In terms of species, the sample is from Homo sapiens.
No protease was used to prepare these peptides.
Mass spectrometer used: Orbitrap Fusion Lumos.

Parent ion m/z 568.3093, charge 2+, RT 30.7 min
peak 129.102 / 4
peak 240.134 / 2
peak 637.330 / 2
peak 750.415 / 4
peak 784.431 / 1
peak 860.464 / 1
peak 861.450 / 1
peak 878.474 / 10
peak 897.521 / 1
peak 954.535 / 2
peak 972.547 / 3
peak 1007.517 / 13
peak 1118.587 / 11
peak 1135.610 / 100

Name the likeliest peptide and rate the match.
KEQIERLGY (99%)

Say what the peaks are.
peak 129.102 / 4 unassigned
peak 240.134 / 2 b2-H2O
peak 637.330 / 2 y5
peak 750.415 / 4 y6
peak 784.431 / 1 b6
peak 860.464 / 1 y7-H2O
peak 861.450 / 1 y7-NH3
peak 878.474 / 10 y7
peak 897.521 / 1 b7
peak 954.535 / 2 b8
peak 972.547 / 3 unassigned
peak 1007.517 / 13 y8
peak 1118.587 / 11 unassigned
peak 1135.610 / 100 p

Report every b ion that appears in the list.
b6, b7 and b8.